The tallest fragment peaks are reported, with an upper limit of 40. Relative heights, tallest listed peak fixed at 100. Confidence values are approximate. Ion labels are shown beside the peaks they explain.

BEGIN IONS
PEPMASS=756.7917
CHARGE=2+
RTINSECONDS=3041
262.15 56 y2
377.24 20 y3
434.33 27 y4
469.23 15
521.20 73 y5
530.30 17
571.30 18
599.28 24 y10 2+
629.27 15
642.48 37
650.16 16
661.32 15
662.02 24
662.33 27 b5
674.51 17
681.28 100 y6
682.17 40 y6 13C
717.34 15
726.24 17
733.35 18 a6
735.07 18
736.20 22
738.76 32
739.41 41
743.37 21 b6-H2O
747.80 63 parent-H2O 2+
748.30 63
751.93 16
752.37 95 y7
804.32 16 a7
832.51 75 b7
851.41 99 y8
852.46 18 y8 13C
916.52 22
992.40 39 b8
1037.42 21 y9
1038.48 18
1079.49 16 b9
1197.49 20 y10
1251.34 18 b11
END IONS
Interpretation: ADEC(cam)WVAC(cam)SGDSR
Probability correct: 99%
PTMs: carbamidomethylation on C4 and carbamidomethylation on C8; Calculated mass: 1511.5769 Da; Precursor mass error: -5.3 ppm; Explained intensity: 67%; Bond coverage: 9 of 12; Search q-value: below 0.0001; Protein: PPM-type phosphatase domain-containing protein (AB1Y20_015142, A0AB34JXN6); Protein positions: 216-228; Measured neutral mass: 1511.569 Da; Order not shown by the fragments: A1-E3, S12-R13

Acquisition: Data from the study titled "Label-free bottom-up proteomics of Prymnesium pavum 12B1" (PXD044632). Sample species: Prymnesium parvum. Recorded for this sample: strain: 12B1; material: lyophilized cell pellet; extract: tryptic peptides (urea/SDS lysate). The digestion used trypsin. Spectra were acquired by CID fragmentation; the instrument was Orbitrap Fusion. Fragments were measured at unit resolution, so match them within 0.5 m/z.